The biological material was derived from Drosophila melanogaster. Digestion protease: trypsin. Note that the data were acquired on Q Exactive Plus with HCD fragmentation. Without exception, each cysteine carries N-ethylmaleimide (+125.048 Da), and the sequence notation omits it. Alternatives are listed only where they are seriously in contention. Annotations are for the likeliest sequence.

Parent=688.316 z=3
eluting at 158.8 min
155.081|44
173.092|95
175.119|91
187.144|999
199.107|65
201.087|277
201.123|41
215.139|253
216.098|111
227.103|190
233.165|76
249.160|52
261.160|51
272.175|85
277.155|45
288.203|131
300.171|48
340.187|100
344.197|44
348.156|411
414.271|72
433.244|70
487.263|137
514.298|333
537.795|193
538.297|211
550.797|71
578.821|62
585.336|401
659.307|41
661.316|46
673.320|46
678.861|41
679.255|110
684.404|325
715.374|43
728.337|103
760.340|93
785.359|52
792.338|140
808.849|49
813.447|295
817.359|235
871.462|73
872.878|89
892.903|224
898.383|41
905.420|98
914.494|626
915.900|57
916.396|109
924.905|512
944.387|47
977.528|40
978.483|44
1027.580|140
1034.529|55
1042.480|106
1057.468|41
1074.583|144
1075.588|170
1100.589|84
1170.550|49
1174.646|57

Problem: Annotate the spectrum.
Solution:
y1 175.119
a2 187.144
b2 215.139
y9++ 659.307
y4 679.255
y5-CH4SO 728.337
y11++ 760.340
y12-CH4SO++ 785.359
y5 792.338
y12-NH3++ 808.849
y12++ 817.359
y13-NH3++ 872.878
y14-CH4SO++ 892.903
y6 905.420
y14-H2O++ 915.900
y14-NH3++ 916.396
y14++ 924.905
y7-CH4SO 978.483
y7 1042.480
y8 1170.550

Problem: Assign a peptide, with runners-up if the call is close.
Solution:
- TLSQNSDFQHIIEM[Oxidation]CR, probability 0.99
Likely co-fragmented peptide: AEFLTEVAPEIR [z=2] - b2 201.087, y2 288.203, b3 348.156, y4 514.298, y5 585.336, y6 684.404, y7 813.447, y8 914.494, y9 1027.580, y10 1174.646